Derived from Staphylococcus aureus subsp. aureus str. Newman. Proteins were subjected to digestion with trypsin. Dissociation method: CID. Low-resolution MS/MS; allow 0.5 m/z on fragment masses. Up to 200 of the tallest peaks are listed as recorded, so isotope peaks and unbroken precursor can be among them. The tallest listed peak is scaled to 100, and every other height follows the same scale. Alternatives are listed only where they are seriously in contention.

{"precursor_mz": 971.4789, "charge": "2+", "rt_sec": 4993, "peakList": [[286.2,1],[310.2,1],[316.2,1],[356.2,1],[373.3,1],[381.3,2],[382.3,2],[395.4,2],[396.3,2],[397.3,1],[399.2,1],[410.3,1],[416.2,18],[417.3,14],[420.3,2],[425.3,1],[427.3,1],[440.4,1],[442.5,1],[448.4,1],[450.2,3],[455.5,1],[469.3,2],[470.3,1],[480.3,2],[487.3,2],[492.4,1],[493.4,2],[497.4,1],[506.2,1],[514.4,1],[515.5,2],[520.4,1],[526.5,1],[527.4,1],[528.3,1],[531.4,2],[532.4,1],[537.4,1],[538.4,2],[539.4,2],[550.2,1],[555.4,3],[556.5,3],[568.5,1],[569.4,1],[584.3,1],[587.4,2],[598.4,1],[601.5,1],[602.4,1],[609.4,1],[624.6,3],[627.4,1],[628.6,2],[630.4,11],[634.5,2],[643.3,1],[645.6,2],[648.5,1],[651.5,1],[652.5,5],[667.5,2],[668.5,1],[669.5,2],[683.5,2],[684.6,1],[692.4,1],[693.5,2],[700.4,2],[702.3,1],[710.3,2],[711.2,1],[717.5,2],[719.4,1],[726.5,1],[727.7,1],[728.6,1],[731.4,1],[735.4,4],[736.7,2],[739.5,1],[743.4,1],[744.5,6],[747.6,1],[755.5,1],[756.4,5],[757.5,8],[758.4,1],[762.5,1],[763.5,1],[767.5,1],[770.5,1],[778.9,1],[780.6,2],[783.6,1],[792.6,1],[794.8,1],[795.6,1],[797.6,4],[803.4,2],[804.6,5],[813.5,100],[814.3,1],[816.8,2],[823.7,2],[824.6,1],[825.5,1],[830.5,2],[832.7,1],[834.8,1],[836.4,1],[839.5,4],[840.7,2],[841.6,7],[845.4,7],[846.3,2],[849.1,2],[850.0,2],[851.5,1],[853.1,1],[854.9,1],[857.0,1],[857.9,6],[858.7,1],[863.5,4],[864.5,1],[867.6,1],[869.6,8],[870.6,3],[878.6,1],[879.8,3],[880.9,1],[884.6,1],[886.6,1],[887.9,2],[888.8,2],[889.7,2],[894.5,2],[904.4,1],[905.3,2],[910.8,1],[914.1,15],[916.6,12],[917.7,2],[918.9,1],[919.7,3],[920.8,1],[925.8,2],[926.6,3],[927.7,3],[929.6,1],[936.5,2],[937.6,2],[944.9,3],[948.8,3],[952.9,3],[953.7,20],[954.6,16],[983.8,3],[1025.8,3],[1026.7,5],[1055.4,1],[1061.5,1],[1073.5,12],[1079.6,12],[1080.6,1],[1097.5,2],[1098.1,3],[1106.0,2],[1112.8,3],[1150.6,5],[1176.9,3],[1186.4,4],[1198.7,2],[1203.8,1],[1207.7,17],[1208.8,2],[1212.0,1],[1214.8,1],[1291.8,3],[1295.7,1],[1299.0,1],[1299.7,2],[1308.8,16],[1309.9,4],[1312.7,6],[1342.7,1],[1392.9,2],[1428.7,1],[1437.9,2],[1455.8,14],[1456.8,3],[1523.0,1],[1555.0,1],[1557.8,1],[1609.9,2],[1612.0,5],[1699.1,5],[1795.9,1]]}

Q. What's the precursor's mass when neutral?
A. The neutral mass is 1940.943 Da, from (m/z − 1.00728) × 2.

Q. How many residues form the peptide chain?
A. 19 residues long.

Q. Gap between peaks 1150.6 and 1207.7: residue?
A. The match is glycine (G): gap 57.1, residue mass 57.0.

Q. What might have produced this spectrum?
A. DKSGVFTGAYATNPLSGEK (confidence 0.99)

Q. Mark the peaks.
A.
1207.7 → y12
1308.8 → y13
914.1 → y18(2+)
1455.8 → y14
1079.6 → y10
916.6 → y9
630.4 → y6
1312.7 → b13
744.5 → y7
1026.7 → b10
1612.0 → y16
1150.6 → y11
1699.1 → y17
863.5 → b9
735.4 → b7
1309.9 → y13 iso1
1456.8 → y14 iso1
1291.8 → y13-NH3
487.3 → b5
1609.9 → b16
917.7 → y9 iso1
1198.7 → b12
1097.5 → b11
1208.8 → y12 iso1
634.5 → b6
469.3 → b5-H2O
1437.9 → y14-H2O
864.5 → b9 iso1

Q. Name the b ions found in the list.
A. b5, b6, b7, b9, b10, b11, b12, b13 and b16.

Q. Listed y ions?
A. y6, y7, y9, y10, y11, y12, y13, y14, y16, y17 and y18.